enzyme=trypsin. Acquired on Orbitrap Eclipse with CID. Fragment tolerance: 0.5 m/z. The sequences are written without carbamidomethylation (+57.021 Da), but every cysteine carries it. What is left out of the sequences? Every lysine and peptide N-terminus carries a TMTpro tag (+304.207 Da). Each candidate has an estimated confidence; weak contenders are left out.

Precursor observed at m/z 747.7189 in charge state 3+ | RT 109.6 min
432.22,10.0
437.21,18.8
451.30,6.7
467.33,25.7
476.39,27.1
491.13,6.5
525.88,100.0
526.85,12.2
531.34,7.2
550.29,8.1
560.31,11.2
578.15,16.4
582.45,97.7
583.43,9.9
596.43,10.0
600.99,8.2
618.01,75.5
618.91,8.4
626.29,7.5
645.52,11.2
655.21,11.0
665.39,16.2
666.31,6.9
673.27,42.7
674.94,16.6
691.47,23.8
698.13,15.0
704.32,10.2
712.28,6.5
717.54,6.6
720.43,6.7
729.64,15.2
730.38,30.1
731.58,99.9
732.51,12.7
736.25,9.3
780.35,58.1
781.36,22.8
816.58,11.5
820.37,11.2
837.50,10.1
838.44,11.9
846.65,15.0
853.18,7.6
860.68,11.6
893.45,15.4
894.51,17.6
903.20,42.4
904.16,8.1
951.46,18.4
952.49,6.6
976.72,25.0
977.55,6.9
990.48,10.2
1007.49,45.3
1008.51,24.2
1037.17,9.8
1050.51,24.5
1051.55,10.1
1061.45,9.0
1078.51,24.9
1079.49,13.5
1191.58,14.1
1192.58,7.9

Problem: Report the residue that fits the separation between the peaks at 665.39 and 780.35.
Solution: The distance between the peaks is 114.96, which fits the residue mass of aspartate (D), 115.03.

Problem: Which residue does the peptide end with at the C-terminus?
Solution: Arginine, written R.

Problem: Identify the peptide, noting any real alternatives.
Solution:
1. MDADTLVLANIDDLFDR	0.99

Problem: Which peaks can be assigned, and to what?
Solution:
- b7++, 525.88
- b11++, 731.58
- b8++, 582.45
- b9++, 618.01
- y6, 780.35
- y8, 1007.49
- b14++, 903.20
- b15++, 976.72
- y9, 1078.51
- b7, 1050.51
- y8 isotope, 1008.51
- y6 isotope, 781.36
- y3, 437.21
- b6, 951.46
- b10++, 674.94
- y5, 665.39
- y7, 893.45
- b13++, 846.65
- y10, 1191.58
- y9 isotope, 1079.49
- b5, 838.44
- b5-H2O, 820.37
- y8-NH3, 990.48
- b7 isotope, 1051.55
- y10++, 596.43
- y9-NH3, 1061.45
- y4, 550.29
- y10 isotope, 1192.58
- y5 isotope, 666.31
- b6 isotope, 952.49

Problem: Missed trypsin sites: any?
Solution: The peptide contains none.

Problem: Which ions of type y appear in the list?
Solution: y3, y4, y5, y6, y7, y8, y9 and y10.

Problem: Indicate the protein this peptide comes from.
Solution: Glycogenin-1 (GYG1, P46976), residues 101 to 117.

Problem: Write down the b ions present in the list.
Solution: b5, b6, b7, b8, b9, b10, b11, b13, b14 and b15.